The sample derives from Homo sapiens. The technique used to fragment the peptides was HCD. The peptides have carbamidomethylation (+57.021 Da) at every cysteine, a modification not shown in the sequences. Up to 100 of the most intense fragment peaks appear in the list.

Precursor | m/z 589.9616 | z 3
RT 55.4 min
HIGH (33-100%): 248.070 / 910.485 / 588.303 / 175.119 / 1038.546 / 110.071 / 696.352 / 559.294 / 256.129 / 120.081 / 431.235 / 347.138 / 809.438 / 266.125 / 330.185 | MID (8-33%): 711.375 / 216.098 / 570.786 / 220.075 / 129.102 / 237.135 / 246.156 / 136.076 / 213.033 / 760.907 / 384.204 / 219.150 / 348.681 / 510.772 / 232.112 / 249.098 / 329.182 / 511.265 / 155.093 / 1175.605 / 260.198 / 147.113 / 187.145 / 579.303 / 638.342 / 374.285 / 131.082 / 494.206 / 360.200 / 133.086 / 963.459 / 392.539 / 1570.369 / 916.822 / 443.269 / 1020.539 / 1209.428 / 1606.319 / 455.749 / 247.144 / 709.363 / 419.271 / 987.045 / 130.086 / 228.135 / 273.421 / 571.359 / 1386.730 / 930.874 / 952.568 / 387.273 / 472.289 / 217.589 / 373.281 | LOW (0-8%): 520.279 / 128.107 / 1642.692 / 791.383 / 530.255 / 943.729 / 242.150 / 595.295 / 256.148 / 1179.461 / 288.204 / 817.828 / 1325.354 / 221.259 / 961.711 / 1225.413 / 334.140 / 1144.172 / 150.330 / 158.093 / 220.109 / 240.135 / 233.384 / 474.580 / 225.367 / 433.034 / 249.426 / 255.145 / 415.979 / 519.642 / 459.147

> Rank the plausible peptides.
SCVFVHQTLHQANAR
Posterior probability: 99%

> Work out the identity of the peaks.
110.07 -> H immonium | 120.08 -> F immonium | 158.09 -> y1-NH3 | 175.12 -> y1 | 219.15 -> int. VF-CO | 220.08 -> a2 | 237.14 -> int. VH | 246.16 -> y2 | 247.14 -> int. VF | 248.07 -> b2 | 266.13 -> int. HQ | 347.14 -> b3 | 348.68 -> y6²⁺ | 360.20 -> y3 | 384.20 -> int. FVH | 431.24 -> y4 | 455.75 -> y8²⁺ | 494.21 -> b4 | 510.77 -> y9-H2O²⁺ | 511.27 -> y9-NH3²⁺ | 559.29 -> y5 | 579.30 -> y10-H2O²⁺ | 588.30 -> y10²⁺ | 696.35 -> y6 | 711.38 -> y12²⁺ | 760.91 -> y13²⁺ | 809.44 -> y7 | 910.49 -> y8 | 1020.54 -> y9-H2O | 1038.55 -> y9 | 1175.61 -> y10

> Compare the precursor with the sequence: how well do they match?
The deviation from the calculated m/z of 589.9618 is -0.3 ppm.